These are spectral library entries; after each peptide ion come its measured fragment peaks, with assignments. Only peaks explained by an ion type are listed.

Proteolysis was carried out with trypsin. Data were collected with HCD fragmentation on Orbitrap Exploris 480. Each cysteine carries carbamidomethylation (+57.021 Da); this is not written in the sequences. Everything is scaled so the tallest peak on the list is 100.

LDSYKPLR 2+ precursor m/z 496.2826
112.087 9 R-NH3 immonium
136.076 39 Y immonium
158.092 8 y1-NH3
175.119 62 y1
201.123 32 a2
229.119 37 b2
292.165 6 YK internal
298.140 10 b3-H2O
316.150 15 b3
338.713 6 y5^2
368.229 12 y3-NH3
382.227 40 y6^2
385.256 100 y3
431.231 7 y7-NH3^2
439.740 46 y7^2
487.279 11 parent-H2O^2
513.351 61 y4
676.415 31 y5
763.446 76 y6
860.463 7 y7-H2O
878.473 52 y7
Confidence: almost certain, 99%

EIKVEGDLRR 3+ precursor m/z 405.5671
112.087 6 R-NH3 immonium
158.092 4 y1-NH3
175.119 39 y1
214.142 5 y3-NH3^2
215.139 23 a2
222.656 100 y3^2
308.680 11 y5^2
364.196 6 y6-H2O^2
373.202 17 y6^2
399.563 20 parent-H2O^3
422.736 49 y7^2
427.278 4 y3-NH3
452.287 8 b4-H2O
478.271 7 y8-NH3^2
486.783 40 y8^2
599.327 5 y5-NH3
728.368 5 y6-NH3
753.376 5 b7-H2O
Confidence: almost certain, 99%

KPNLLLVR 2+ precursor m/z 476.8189
158.092 3 y1-NH3
175.119 23 y1
184.108 2 PN-CO internal
200.139 2 NL-CO internal
208.145 3 b2-H2O
209.129 3 b2-NH3
212.103 10 PN internal
226.155 6 b2
228.134 1 NL internal
257.161 2 y2-NH3
274.188 3 y2
322.187 2 b3-H2O
323.171 2 b3-NH3
325.187 7 PNL internal
341.219 2 NLL internal
370.246 2 y3-NH3
387.271 10 y3
404.258 2 y7-NH3^2
412.771 11 y7^2
438.271 4 PNLL internal
467.813 6 parent-H2O^2
468.307 12 parent-NH3^2
500.355 15 y4
551.355 3 PNLLL internal
566.366 1 b5
613.439 17 y5
679.450 3 b6
710.455 6 y6-NH3
727.482 36 y6
807.511 3 y7-NH3
824.534 100 y7
Confidence: almost certain, 99%

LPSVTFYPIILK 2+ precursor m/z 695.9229
120.081 100 F immonium
129.102 38 y1-H2O
130.086 19 y1-NH3
136.076 33 Y immonium
147.113 32 y1
157.097 12 PS-CO internal
159.113 9 SV-CO internal
167.082 12 PS-H2O internal
173.128 8 VT-CO internal
183.149 28 a2
185.092 23 PS internal
187.108 7 SV internal
201.124 18 VT internal
211.144 27 b2
260.197 19 y2
266.150 16 PSV-H2O internal
280.166 9 b3-H2O
284.160 11 PSV internal
298.176 12 b3
324.228 14 PII internal
373.281 11 y3
583.418 43 y5
639.375 9 y11^2
746.480 21 y6
808.426 9 b7
893.550 18 y7
994.597 39 y8
1093.666 13 y9
1180.698 30 y10
Confidence: almost certain, 99%